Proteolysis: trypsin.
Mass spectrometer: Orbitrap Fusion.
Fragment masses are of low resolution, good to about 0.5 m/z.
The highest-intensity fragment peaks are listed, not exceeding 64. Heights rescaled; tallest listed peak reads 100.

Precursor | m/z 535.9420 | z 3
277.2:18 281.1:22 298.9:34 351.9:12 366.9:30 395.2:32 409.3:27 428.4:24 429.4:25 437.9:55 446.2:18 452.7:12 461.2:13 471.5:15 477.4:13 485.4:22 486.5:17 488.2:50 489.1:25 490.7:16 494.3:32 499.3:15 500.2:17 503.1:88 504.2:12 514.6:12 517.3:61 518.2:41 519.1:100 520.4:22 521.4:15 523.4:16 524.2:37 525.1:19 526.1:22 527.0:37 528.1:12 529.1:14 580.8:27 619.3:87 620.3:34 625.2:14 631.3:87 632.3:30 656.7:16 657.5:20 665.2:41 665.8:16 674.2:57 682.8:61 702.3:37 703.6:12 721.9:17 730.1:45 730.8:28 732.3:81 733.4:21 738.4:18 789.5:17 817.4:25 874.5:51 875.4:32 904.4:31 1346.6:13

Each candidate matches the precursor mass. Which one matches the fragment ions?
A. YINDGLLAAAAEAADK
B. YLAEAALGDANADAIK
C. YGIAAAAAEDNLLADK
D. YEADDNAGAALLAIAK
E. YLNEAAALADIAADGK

B - YLAEAALGDANADAIK.

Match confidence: 99%
Fragment matches: 277.2 [b2], 351.9 [y7++], 395.2 [b8++], 409.3 [y8++], 437.9 [y9++], 446.2 [y4], 452.7 [b9++], 485.4 [y10-H2O++], 488.2 [b10++], 494.3 [y10++], 499.3 [y5-H2O], 517.3 [y5], 580.8 [b12++], 619.3 [b6], 620.3 [b6 isotope], 631.3 [y6], 632.3 [y6 isotope], 665.2 [y14++], 674.2 [b14++], 702.3 [y7], 721.9 [y15++], 730.1 [b15++], 732.3 [b7], 733.4 [b7 isotope], 789.5 [b8], 817.4 [y8], 874.5 [y9], 875.4 [y9 isotope], 904.4 [b9], 1346.6 [b14]